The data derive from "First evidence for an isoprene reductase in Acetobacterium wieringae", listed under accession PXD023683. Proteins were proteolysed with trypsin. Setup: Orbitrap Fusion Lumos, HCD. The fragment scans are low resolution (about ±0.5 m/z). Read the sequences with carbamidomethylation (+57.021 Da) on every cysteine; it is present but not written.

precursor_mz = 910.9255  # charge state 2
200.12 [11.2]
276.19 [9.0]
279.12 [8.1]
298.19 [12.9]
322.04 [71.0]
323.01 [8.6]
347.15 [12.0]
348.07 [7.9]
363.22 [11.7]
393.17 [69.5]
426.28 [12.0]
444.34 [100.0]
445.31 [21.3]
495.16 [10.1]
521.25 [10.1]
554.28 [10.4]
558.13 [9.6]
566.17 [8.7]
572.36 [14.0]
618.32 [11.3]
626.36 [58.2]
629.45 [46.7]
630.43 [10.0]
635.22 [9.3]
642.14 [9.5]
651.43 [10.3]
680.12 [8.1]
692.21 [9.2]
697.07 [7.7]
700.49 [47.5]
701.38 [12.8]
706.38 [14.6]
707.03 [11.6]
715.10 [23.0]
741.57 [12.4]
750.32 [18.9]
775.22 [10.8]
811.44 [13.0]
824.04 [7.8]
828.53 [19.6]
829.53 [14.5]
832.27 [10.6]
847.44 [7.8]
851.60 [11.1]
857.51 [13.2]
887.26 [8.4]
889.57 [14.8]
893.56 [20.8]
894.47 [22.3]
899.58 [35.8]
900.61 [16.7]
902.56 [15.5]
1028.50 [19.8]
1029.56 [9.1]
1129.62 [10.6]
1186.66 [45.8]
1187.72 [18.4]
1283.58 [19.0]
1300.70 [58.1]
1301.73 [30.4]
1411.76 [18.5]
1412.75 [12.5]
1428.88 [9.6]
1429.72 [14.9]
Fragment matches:
276.19: y2+
347.15: y3+
444.34: y4+
572.36: y5+
629.45: y6+
700.49: y7+
828.53: y8+
899.58: y9+
1028.50: y10+
1129.62: y11+
1186.66: y12+
1300.70: y13+
1428.88: y14+
715.10: y14++
322.04: b2+
393.17: b3+
521.25: b4+
635.22: b5+
692.21: b6+
426.28: y4-H2O+
811.44: y8-NH3+
1411.76: y14-NH3+
618.32: b5-NH3+
445.31: y4+ isotope
630.43: y6+ isotope
701.38: y7+ isotope
900.61: y9+ isotope
1029.56: y10+ isotope
1187.72: y12+ isotope
1301.73: y13+ isotope
1412.75: y14-NH3+ isotope
Top hit: (carb)-DYAQNGTEAQAGKPAEK
Chance of being right: 80%
Also possible: none found
Neutral mass: 1819.836 Da